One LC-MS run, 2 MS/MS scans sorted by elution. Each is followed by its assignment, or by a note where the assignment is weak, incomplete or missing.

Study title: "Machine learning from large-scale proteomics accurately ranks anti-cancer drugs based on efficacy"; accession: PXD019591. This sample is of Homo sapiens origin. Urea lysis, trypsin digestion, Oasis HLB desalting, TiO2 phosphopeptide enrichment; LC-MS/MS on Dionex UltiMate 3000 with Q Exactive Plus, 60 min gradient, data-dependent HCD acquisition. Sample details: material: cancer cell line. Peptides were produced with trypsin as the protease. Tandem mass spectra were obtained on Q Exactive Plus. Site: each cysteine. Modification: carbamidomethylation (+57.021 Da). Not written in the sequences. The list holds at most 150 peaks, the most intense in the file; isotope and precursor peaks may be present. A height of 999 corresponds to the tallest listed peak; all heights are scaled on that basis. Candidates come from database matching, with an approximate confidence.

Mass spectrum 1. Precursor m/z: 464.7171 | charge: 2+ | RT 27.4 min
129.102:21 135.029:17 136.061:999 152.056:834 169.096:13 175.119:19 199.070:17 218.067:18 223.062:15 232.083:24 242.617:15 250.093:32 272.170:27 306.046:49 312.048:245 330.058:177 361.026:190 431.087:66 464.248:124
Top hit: KY[Phospho]GDIPR
Assignment confidence: outside chance
Labelled peaks: 175.119 (y1), 272.170 (y2)

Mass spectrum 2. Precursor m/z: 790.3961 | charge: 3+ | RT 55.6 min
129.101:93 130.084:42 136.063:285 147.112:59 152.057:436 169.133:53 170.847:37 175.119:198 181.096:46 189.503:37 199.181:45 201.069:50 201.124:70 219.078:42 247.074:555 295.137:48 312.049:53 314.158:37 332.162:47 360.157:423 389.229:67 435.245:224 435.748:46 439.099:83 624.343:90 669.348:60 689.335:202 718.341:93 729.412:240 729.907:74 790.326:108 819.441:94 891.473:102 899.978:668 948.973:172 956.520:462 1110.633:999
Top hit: unassigned